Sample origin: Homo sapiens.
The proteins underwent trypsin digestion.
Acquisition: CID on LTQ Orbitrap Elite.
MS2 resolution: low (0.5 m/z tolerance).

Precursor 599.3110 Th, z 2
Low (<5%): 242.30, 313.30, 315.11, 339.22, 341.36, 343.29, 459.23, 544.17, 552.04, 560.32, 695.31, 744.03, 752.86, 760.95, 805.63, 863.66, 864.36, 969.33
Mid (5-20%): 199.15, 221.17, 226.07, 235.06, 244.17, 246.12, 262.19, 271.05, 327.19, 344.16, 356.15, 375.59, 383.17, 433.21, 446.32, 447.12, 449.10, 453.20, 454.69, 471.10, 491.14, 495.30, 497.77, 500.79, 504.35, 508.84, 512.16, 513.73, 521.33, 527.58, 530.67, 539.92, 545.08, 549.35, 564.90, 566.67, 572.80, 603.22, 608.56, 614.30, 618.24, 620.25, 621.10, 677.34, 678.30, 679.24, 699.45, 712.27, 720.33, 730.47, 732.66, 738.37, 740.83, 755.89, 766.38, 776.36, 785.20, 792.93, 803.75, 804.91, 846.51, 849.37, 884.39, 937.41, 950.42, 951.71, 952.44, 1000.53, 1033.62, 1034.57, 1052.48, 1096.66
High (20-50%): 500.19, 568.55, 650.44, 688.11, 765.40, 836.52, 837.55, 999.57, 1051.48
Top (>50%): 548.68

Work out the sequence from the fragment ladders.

The precursor is at m/z 599.3110, its charge is 2+, and its neutral mass is 1196.607 Da.

Start at 19.018 (water plus a proton) and follow the y series from the C-terminus:
y 521.33: +502.31 = a gap, not read here
y 650.44: +129.11 = E
y 765.40: +114.96 = D
y 836.52: +71.12 = A
y 999.57: +163.05 = Y
y 1096.66: +97.09 = P
Interval from the last y ion to the full peptide (MH+): 100.95 = T

Start at 1.007 (a proton) and follow the b series from the N-terminus:
b2 199.15: +198.14 = possibly P + T, or V + V
b4 433.21: +234.06 = possibly A + Y, or F + S, or H + P, or M(+15.99) + S
b6 677.34: +244.13 = possibly D + E, or F + P, or L/I + M, or M(+15.99) + P
b8 952.44: +275.10 = possibly C(+57.02) + D, or F + K/Q, or K/Q + M(+15.99)
b9 1051.48: +99.04 = V
Subtract the last b ion from the whole peptide (MH+, less water): 128.12 = K/Q

Putting the steps together: TPYADE[275.10 Da]V(K/Q). This is not a full sequence.

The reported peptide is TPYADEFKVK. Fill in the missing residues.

275.10 Da is FK, whose residues add up to 275.163.
Whole peptide: calculated 1196.608 Da, measured 1196.607.

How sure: 99%
Fragment annotation: b2 at 199.15, b3-H2O at 344.16, b4 at 433.21, y4-NH3 at 504.35, y4 at 521.33, y9^2 at 548.68, y5 at 650.44, b6 at 677.34, y6 at 765.40, y6+i at 766.38, y7 at 836.52, b8 at 952.44, y8 at 999.57, y8+i at 1000.53, b9-H2O at 1033.62, b9 at 1051.48, b9+i at 1052.48, y9 at 1096.66